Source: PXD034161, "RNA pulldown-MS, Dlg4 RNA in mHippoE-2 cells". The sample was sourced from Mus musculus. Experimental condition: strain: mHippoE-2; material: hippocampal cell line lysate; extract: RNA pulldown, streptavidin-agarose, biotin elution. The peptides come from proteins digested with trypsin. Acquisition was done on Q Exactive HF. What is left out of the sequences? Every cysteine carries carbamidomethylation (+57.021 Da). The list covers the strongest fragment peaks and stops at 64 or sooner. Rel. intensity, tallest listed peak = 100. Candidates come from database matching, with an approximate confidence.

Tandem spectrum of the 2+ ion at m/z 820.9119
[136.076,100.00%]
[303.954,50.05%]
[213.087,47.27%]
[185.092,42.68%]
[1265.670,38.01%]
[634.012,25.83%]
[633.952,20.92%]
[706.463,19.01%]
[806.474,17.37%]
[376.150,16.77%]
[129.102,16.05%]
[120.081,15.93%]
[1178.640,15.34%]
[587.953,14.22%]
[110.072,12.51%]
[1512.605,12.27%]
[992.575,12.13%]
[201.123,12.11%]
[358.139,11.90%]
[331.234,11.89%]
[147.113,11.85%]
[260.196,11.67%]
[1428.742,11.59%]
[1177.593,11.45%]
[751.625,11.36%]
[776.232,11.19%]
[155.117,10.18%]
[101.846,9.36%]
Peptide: DPYSGQ[+0.9840]SVSLFQALK [firm, 98%]
Modified residues: deamidation on Q6
Elemental formula: C74H113N17O25
Error: -0.1 ppm
Explained intensity: 65%
Organism: Mus musculus
Neutral mass: 1639.809 Da
Residues whose order the peaks leave open: D1-P2, G5-Q6, S7-V8, S9-Q12
Explained peaks: 120.081 -> immonium F, 129.102 -> y1-H2O+, 136.076 -> immonium Y, 147.113 -> y1+, 185.092 -> a2+, 201.123 -> int SL, 213.087 -> b2+, 260.196 -> y2+, 331.234 -> y3+, 358.139 -> b3-H2O+, 376.150 -> b3+, 806.474 -> y7+, 992.575 -> y9+, 1178.640 -> y11+, 1265.670 -> y12+, 1428.742 -> y13+